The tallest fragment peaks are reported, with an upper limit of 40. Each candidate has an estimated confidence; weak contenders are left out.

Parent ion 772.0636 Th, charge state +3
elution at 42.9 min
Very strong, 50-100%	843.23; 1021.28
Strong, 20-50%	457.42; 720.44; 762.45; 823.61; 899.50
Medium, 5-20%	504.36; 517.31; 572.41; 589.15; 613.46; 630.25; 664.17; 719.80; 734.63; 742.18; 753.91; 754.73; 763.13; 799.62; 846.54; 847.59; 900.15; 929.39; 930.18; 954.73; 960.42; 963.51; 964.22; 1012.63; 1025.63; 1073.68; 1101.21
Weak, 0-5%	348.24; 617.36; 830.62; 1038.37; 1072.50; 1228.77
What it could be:
1. IC[+57.0215]DQISDGVLDTLLAKDPNAR (confidence 0.99)
Modified residues: carbamidomethylation on C2; Theoretical neutral mass: 2313.1635 Da; Precursor mass error: +2.4 ppm; Matched intensity: 60%; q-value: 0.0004; Precursor neutral mass: 2313.169 Da
Assignments:
mz,ion
457.42,y4+
517.31,b4+
572.41,y5+
630.25,b5+
664.17,y12++
734.63,y20+++
742.18,y14++
799.62,y15++
843.23,y16++
899.50,y17++
929.39,b17++
954.73,y18-H2O++
960.42,a9+
963.51,y18++
1021.28,y19++
1101.21,y20++

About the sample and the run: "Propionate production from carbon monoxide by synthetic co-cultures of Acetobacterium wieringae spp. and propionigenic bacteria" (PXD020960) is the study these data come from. The study's record names Acetobacterium wieringae and Anaerotignum neopropionicum DSM 3847. Sample conditions: strain: Acetobacterium wieringae strain JM + Anaerotignum neopropionicum DSM 3847; material: cell pellet; treatment: carbon monoxide with 20 mM acetate; medium: basal medium with 1 mM formate, 0.1 g/L yeast extract, 20 mM acetate, CO/N2/CO2 (50:30:20) headspace; time: day 15; extract: SDS lysate, in-gel trypsin digest; fraction: gel slice 2. The digest was prepared with trypsin. Acquisition details: instrument LTQ Orbitrap, fragmentation CID. Fragment tolerance: 0.5 m/z.